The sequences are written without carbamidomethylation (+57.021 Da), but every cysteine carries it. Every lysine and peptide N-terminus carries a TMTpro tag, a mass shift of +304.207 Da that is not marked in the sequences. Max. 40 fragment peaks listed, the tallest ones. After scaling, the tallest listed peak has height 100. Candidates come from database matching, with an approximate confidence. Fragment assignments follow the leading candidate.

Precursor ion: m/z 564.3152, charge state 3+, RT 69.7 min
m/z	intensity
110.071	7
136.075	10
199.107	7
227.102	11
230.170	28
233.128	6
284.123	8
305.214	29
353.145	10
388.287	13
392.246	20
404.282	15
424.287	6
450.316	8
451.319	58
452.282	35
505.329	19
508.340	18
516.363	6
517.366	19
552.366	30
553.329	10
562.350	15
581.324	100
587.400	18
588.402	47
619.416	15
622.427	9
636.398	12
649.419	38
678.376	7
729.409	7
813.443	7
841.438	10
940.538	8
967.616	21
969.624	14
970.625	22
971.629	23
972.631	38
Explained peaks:
581.324	b2
451.319	y1
649.419	y3
452.282	b1
552.366	y2
305.214	intact tag
553.329	a2
136.075	imm(Y)
841.438	b4
678.376	b3
813.443	a4
424.287	a1
Proposed sequence: FEPYSNPTK (99%)
Formula: C66[13C]14H121N13[15N]4O22
Theoretical neutral mass: 1689.9223 Da
Precursor error: +0.9 ppm
Intensity explained: 43%
Cleavages seen: 7 of 8
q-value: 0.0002

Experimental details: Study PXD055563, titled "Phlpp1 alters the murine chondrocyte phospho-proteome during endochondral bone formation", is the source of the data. Sample: Mus musculus. Sample conditions: material: chondrocytes; extract: total protein (unenriched); fraction: 09. Peptides were produced with trypsin as the protease. The instrument used was Orbitrap Fusion Lumos.